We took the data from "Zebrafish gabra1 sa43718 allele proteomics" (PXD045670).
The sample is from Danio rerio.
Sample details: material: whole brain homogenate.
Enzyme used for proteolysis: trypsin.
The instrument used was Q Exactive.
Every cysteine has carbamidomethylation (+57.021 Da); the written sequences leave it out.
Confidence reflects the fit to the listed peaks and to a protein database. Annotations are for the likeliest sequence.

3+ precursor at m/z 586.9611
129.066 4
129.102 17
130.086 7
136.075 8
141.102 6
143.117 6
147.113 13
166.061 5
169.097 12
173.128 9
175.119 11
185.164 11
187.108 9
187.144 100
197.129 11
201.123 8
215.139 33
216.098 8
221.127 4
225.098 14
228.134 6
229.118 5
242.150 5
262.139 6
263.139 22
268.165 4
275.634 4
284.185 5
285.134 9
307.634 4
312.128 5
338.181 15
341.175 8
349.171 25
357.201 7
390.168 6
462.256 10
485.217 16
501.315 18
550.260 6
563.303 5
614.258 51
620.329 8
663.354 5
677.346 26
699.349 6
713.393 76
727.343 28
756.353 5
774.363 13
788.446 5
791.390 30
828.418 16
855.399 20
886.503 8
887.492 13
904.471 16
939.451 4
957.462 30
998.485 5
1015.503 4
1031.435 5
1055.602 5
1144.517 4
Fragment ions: y1 +K = 147.113, y2 +D = 262.139, y3 +S = 349.171, y4 +I = 462.256, y5 +T = 563.303, y6 +G = 620.329, y7 +G = 677.346, y8 +N = 791.390, y9 +L = 904.471, b2 +SH = 225.098, b3 +L = 338.181, b4 +M[Oxidation] = 485.217, b5 +E = 614.258, b5²⁺ = 307.634, b6 +I = 727.343, b7 +Q = 855.399, y1-H2O = 129.102, y1-NH3 = 130.086, y8-NH3 = 774.363, y10-NH3 = 1015.503, b5-CH4SO = 550.260, a6 = 699.349, int. GGT = 216.098, int. LM[Oxidation]E = 390.168
Likeliest peptide: SHLM[Oxidation]EIQLNGGTISDK
Estimated confidence: secure, 99%
Competing matches: -
Calculated mass: 1757.8618 Da | Intensity explained: 41% | Backbone bonds with an ion: 14 of 15 | Protein: Large ribosomal subunit protein uL3 (rpl3, Q6Q418) | Protein positions: 178-193 | Protein's organism: Danio rerio | Measured neutral mass: 1757.861 Da | Order not shown by the fragments: S1-H2
Likely interfering peptide: TLEDPDLNVR (2+, m/z 586.30): y1 = 175.119, b2 = 215.139, y4 = 501.315, y6 = 713.393, y7 = 828.418, y8 = 957.462